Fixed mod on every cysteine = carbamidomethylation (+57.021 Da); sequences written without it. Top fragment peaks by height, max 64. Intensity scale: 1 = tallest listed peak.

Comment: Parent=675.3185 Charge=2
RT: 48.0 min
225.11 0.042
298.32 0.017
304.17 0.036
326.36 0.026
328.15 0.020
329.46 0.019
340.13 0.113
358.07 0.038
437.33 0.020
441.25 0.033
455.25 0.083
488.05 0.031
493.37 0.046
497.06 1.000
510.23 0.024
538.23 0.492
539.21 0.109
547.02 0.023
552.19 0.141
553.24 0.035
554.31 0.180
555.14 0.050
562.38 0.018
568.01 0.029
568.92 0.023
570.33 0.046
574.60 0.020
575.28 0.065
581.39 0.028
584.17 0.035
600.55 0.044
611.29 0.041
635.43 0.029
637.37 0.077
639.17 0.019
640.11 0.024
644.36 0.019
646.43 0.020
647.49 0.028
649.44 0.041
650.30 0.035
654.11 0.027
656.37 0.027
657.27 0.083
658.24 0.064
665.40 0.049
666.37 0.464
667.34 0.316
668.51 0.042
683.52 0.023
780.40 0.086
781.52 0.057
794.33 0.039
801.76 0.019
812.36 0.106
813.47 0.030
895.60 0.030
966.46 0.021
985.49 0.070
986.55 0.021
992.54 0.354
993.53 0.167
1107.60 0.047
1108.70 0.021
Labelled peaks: 497.06 [y_8 2+] | 538.23 [y_4] | 666.37 [precursor-H2O 2+] | 992.54 [y_8] | 667.34 [y_5] | 554.31 [y_9 2+] | 993.53 [y_8 iso1] | 552.19 [b_5-H2O] | 340.13 [b_3-H2O] | 539.21 [y_4 iso1] | 812.36 [b_7] | 780.40 [y_6] | 455.25 [b_4] | 665.40 [b_6-H2O] | 1107.60 [y_9] | 570.33 [b_5] | 668.51 [y_5 iso1] | 225.11 [b_2-H2O] | 794.33 [b_7-H2O] | 304.17 [y_2] | 553.24 [b_5-H2O iso1] | 441.25 [y_3] | 813.47 [b_7 iso1] | 895.60 [y_7] | 1108.70 [y_9 iso1] | 437.33 [b_4-H2O]
Best hit: ELDPDIEPHER
Match probability: 0.99
Mods: none
Error: -2.6 ppm
Explained intensity: 76%
Bonds covered: 8 of 10
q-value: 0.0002
Taxon: Myxococcus xanthus
Neutral mass: 1348.622 Da
Order not fixed by the main ion series: E1-L2, E10-R11

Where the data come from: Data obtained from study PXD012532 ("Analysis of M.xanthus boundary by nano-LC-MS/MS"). The origin of the sample is Myxococcus xanthus DK 1622. Sample details: strain: DK1622; material: colony cells from interaction zone; medium: CTT agar (1.5%); pairing: wild type with wild type (non-boundary); genotype: wild type. Proteins were proteolysed with trypsin. Mass spectrometer LTQ Orbitrap Velos, fragmentation CID. Expect fragment mass errors of up to 0.5 m/z.